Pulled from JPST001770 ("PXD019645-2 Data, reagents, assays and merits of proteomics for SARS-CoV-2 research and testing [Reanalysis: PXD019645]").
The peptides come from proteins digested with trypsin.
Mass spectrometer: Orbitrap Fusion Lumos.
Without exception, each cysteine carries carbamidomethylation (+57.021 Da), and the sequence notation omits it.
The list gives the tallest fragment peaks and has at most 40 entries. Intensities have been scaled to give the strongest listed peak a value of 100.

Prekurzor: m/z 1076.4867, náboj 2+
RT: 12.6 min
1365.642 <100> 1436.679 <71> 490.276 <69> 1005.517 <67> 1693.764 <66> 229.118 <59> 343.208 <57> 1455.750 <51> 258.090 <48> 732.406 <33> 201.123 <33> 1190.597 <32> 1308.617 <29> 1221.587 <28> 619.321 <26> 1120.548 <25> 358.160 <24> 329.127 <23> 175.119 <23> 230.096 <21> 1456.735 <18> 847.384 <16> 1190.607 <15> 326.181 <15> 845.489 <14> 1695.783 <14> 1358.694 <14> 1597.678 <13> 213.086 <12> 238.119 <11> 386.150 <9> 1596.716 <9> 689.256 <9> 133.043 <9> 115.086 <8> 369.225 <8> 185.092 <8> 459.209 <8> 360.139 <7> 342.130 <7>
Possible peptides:
  VEETPCAGSTDCILEFPAR (0.99)
Modified residues: only the fixed ones | Theoretical neutral mass: 2150.9613 Da | Share of listed intensity explained: 81% | Bond coverage: 16 of 18 | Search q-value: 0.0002 | Precursor neutral mass: 2150.959 Da | Order taken from the database: V1-E2, P17-A18
Interpreted peaks: imm. C(cam) = 133.043 | y1 = 175.119 | a2 = 201.123 | b2 = 229.118 | PC-28 internal = 230.096 | PC internal = 258.090 | y3-17 = 326.181 | PCA internal = 329.127 | EET-18 internal = 342.130 | y3 = 343.208 | b3 = 358.160 | EET internal = 360.139 | PCAG internal = 386.150 | b4 = 459.209 | y4 = 490.276 | y5 = 619.321 | y6 = 732.406 | y7 = 845.489 | y15^2 = 847.384 | y8 = 1005.517 | y9 = 1120.548 | y10 = 1221.587 | y11 = 1308.617 | y12 = 1365.642 | y13 = 1436.679 | y14 = 1596.716 | y15 = 1693.764
Looks chimeric with: VGGTNLGAPGAFGQSPFSQPPAPPHQNTFPPR, 3+, precursor 1076.87. Ions: y3 = 369.225 | y10 = 1190.607 | y12 = 1358.694 | y13 = 1455.750